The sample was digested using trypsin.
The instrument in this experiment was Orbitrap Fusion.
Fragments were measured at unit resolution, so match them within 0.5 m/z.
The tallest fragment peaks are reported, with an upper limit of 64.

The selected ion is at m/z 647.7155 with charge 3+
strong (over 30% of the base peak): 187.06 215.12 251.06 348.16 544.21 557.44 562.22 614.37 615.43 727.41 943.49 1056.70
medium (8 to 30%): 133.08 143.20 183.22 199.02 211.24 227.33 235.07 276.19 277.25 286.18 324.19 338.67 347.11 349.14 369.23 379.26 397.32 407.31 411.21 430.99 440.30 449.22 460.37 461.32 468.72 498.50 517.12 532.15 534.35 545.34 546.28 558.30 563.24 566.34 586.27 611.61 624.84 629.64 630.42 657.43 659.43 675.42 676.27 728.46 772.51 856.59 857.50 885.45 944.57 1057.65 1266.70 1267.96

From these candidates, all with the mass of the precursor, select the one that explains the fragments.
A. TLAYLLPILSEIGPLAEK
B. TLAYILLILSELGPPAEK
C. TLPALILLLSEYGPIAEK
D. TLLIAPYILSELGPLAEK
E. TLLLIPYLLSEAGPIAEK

Candidate A, TLAYLLPILSEIGPLAEK. Matched b and y ions: 17 for A, 8 for B, 6 for C, 12 for D and 7 for E.

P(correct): 0.99
Annotation:
a2+ 187.06
b2+ 215.12
y2+ 276.19
b3+ 286.18
y3+ 347.11
b4+ 449.22
y4+ 460.37
a5+ or b10-H2O++ 534.35
y5+ 557.44
y5+ M+1 558.30
b5+ 562.22
b5+ M+1 563.24
y6+ 614.37
y6+ M+1 615.43
b6-H2O+ 657.43
b6+ 675.42
b6+ M+1 676.27
y7+ 727.41
y7+ M+1 728.46
b7+ 772.51
y8+ 856.59
y8+ M+1 857.50
b8+ 885.45
y9+ 943.49
y9+ M+1 944.57
y10+ 1056.70
y10+ M+1 1057.65
y12+ 1266.70